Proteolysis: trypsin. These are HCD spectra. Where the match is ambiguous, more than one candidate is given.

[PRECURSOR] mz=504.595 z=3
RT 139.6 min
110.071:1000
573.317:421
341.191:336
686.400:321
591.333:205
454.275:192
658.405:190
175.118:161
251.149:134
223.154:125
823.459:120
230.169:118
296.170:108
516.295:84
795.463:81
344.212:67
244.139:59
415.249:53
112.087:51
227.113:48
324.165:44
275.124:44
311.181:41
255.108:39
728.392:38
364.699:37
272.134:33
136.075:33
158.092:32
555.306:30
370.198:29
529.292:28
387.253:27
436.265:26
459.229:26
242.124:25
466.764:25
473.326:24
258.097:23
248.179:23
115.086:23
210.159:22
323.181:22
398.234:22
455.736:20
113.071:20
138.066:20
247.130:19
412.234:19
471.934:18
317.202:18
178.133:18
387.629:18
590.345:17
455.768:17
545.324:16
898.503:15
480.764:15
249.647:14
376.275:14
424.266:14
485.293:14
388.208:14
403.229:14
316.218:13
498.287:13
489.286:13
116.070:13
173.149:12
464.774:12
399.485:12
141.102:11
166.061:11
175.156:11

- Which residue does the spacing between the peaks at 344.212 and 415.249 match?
  The step is 71.037; alanine (A) has residue mass 71.037 and matches it.

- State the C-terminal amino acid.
  R, arginine.

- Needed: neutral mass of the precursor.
  1510.763 Da, where the mass equals 3 times (m/z − 1.00728).

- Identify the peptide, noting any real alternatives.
  (+229.16)-NATGLHHLPS(+79.97)R [confident, 99%]

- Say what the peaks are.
  110.071 (imm(H)) | 112.087 (imm(R-NH3)) | 158.092 (y1-NH3) | 175.118 (y1) | 223.154 (internal LH-CO) | 230.169 (cleaved tag) | 244.139 (y2-H3PO4) | 247.130 (internal HH-CO) | 251.149 (internal LH) | 275.124 (internal HH) | 296.170 (y5-H3PO4^2) | 316.218 (a1) | 341.191 (y3-H3PO4) | 344.212 (b1) | 364.699 (y6-H3PO4^2) | 387.253 (a2) | 388.208 (internal LHH) | 403.229 (b6-H2O^2) | 412.234 (b6^2) | 415.249 (b2) | 454.275 (y4-H3PO4) | 471.934 (precursor-H3PO4^3) | 480.764 (b7^2) | 498.287 (b3-H2O) | 516.295 (b3) | 545.324 (a4) | 555.306 (b4-H2O) | 573.317 (b4) | 591.333 (y5-H3PO4) | 658.405 (a5) | 686.400 (b5) | 728.392 (y6-H3PO4) | 795.463 (a6) | 823.459 (b6) | 898.503 (y8-H3PO4)

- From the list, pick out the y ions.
  y1.